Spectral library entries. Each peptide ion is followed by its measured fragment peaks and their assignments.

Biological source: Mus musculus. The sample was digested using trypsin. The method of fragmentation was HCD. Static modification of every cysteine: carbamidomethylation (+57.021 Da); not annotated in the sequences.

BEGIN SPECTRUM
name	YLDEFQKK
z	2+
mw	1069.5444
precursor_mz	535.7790
136.076=999 immonium Y
794.404=500 y6
249.160=459 a2
907.488=171 y7
679.377=102 y5
129.102=89 y1-H2O
275.208=88 y2
550.335=83 y4
245.077=67 DE internal
276.134=66 FQ internal
277.155=61 b2
454.248=52 y7++
240.134=48
392.146=48 DEF internal
147.113=46 y1
120.081=46 immonium F
239.150=37
403.266=36 y3
777.378=33 y6-NH3
130.086=29 y1-NH3
392.181=28 b3
386.240=28 y3-NH3
520.204=26 DEFQ internal
776.395=26 y6-H2O
257.161=25 QK internal
101.071=25 immonium Q
661.367=24 y5-H2O
409.172=24
385.256=23 y3-H2O
119.049=23
397.706=20 y6++
358.161=20 LDE internal
229.118=19 LD internal
257.197=18 y2-H2O
165.102=15
387.202=15
666.309=14
471.293=12
217.082=12 DE-CO internal
404.229=12 FQK internal
147.044=11
505.229=11 LDEF internal
633.288=11
END SPECTRUM
Reliability: high

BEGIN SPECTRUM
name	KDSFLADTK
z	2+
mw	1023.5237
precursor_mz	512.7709
129.103=999 y1-H2O
248.161=909 y2
896.438=551 y8
147.113=335 y1
781.411=315 y7
777.380=280 b7
427.220=207
130.087=193 y1-NH3
434.226=173 y4
230.150=148 y2-H2O
363.188=147 y3
547.310=140 y5
244.130=130 b2
350.135=119 DSF internal
101.108=114 a1
504.257=111 precursor-NH3++
332.125=108 DSF-H2O internal
226.119=106 b2-H2O
878.428=98 b8
120.081=95 immonium F
694.379=93 y6
227.103=91 b2-NH3
179.155=74
591.315=72 b5
463.220=69 DSFL internal
348.193=65 SFL internal
235.108=64 SF internal
293.223=60
662.352=59 b6
199.108=58
534.257=56
563.320=50 a5
209.093=50
235.119=50
760.354=47 b7-NH3
300.156=46 LAD internal
759.370=43 b7-H2O
763.401=41 y7-H2O
425.277=40
110.071=38
478.231=38 b4
399.225=37
207.113=37 SF-CO internal
345.178=36 y3-H2O
503.766=34 precursor-H2O++
314.135=32 b3-NH3
484.315=32
212.140=32
340.187=31
331.162=29 b3
461.203=28 b4-NH3
433.209=28
495.283=28
450.236=28 a4
155.118=27
101.071=27
447.224=27 FLAD internal
185.129=27 LA internal
416.216=26 y4-H2O
231.134=25 y2-NH3
102.092=24
213.124=24
649.284=23
860.417=22 b8-H2O
END SPECTRUM
Reliability: high